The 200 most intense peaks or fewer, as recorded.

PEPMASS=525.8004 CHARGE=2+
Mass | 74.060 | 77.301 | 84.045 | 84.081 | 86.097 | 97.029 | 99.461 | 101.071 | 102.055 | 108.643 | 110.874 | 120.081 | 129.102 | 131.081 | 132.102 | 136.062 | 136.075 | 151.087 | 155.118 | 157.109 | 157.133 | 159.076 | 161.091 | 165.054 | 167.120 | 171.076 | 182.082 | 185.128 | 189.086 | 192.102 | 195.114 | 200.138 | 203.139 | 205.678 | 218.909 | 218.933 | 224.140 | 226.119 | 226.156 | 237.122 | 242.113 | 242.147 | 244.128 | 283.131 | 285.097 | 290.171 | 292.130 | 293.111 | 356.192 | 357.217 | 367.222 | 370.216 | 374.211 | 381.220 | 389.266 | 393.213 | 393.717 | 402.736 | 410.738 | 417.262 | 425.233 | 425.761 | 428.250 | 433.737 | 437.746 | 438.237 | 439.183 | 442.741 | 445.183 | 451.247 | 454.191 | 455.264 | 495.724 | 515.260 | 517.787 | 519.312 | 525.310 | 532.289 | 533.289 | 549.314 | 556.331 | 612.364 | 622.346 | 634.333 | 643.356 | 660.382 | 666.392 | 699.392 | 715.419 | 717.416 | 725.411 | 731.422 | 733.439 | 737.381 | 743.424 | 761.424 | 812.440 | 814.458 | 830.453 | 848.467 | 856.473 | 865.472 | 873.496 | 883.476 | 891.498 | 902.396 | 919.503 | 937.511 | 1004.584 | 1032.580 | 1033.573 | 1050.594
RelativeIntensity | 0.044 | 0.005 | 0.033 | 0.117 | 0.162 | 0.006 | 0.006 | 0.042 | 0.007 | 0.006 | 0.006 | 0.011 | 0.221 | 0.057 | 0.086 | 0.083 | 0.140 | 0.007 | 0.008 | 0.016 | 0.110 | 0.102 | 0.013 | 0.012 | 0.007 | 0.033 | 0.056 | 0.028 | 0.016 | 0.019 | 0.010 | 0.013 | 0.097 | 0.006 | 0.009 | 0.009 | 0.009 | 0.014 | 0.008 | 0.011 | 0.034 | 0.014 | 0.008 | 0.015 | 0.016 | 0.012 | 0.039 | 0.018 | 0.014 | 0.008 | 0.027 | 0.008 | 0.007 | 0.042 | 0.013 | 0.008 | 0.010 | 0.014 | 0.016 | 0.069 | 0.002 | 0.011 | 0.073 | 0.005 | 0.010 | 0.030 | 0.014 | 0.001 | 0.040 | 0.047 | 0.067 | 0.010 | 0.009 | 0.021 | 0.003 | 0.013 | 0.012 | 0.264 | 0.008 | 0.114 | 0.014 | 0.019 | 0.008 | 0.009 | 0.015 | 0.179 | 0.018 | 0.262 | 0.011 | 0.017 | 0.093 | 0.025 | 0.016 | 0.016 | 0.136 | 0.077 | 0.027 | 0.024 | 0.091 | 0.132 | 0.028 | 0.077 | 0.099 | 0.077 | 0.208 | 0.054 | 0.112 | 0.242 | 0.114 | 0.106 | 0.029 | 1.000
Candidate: RFIDKTSAL 0.99
Theoretical neutral mass: 1049.5869 Da
Intensity explained: 46%
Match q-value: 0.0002
From protein: Usherin (USH2A, O75445)
Taxon: Homo sapiens
Order taken from the database: R1-F2
Matched peaks: 74.06 Imm-T, 84.08 Imm-K-NH3, 86.10 Imm-L/I, 120.08 Imm-F, 132.10 y1, 185.13 y2-H2O, 203.14 y2, 290.17 y3, 374.21 y7 2+, 381.22 b6 2+, 389.27 a3, 417.26 b3, 451.25 b8-H2O 2+, 515.26 b4-NH3, 519.31 y5, 532.29 b4, 533.29 b4 M+1, 634.33 y6, 643.36 b5-NH3, 660.38 b5, 733.44 a6, 743.42 b6-H2O, 761.42 b6, 830.45 b7-H2O, 848.47 b7, 919.50 b8, 1050.59 prec

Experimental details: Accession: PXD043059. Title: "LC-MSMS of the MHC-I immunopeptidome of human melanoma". Sample source (organism): Homo sapiens. Tissue or cell lysis in CHAPS buffer, MHC I immunoprecipitation with W6/32 antibody beads, acid elution, C18 stage-tip peptide isolation; nanoLC-MS/MS on Orbitrap (Q Exactive HF / HF-X), positive mode, data-dependent acquisition. The sample: extract: MHC class I immunoprecipitated peptides. The peptides were analyzed without enzymatic digestion.